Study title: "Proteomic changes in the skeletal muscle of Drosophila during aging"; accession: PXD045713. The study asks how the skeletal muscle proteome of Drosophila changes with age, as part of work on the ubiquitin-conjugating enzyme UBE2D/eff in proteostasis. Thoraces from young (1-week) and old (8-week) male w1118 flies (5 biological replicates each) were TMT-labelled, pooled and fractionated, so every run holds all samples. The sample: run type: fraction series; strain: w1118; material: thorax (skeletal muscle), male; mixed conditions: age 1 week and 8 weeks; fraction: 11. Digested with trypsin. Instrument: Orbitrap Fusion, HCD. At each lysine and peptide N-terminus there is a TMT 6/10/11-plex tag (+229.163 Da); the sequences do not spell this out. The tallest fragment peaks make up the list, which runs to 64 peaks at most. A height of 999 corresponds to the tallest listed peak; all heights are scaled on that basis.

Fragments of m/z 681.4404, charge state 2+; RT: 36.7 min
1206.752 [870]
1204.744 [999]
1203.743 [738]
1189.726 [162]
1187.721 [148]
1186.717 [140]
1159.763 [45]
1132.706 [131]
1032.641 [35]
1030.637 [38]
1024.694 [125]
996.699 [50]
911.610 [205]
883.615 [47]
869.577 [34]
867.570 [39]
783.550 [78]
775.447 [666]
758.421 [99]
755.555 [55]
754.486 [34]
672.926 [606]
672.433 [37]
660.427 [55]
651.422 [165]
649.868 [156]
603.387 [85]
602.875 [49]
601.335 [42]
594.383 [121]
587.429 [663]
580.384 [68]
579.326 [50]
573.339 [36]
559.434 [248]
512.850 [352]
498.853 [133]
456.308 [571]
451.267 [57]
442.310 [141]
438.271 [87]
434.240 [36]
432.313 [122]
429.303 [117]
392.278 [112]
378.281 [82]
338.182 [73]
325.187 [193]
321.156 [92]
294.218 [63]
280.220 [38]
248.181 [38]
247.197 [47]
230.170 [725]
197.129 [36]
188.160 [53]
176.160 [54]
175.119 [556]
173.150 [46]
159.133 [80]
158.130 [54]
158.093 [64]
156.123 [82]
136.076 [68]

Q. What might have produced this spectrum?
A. KPVQLYR
Posterior probability: 99%
Other candidates: n/a

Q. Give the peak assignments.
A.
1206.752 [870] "?"
1204.744 [999] "?"
1203.743 [738] "?"
1189.726 [162] "?"
1187.721 [148] "?"
1186.717 [140] "?"
1159.763 [45] "?"
1132.706 [131] "?"
1032.641 [35] "?"
1030.637 [38] "?"
1024.694 [125] "b5"
996.699 [50] "a5"
911.610 [205] "b4"
883.615 [47] "a4"
869.577 [34] "?"
867.570 [39] "?"
783.550 [78] "b3"
775.447 [666] "y6"
758.421 [99] "y6-NH3"
755.555 [55] "a3"
754.486 [34] "?"
672.926 [606] "parent-NH3^2+"
672.433 [37] "parent-H2O^2+"
660.427 [55] "?"
651.422 [165] "?"
649.868 [156] "?"
603.387 [85] "?"
602.875 [49] "?"
601.335 [42] "internal-PVQLY"
594.383 [121] "b6^2+"
587.429 [663] "b1"
580.384 [68] "?"
579.326 [50] "y4"
573.339 [36] "?"
559.434 [248] "a1"
512.850 [352] "b5^2+"
498.853 [133] "?"
456.308 [571] "b4^2+"
451.267 [57] "y3"
442.310 [141] "?"
438.271 [87] "internal-PVQL"
434.240 [36] "y3-NH3"
432.313 [122] "?"
429.303 [117] "?"
392.278 [112] "?"
378.281 [82] "?"
338.182 [73] "y2"
325.187 [193] "internal-PVQ"
321.156 [92] "y2-NH3"
294.218 [63] "?"
280.220 [38] "?"
248.181 [38] "?"
247.197 [47] "?"
230.170 [725] "whole tag"
197.129 [36] "internal-PV"
188.160 [53] "?"
176.160 [54] "?"
175.119 [556] "y1"
173.150 [46] "?"
159.133 [80] "?"
158.130 [54] "?"
158.093 [64] "y1-NH3"
156.123 [82] "?"
136.076 [68] "immonium Y"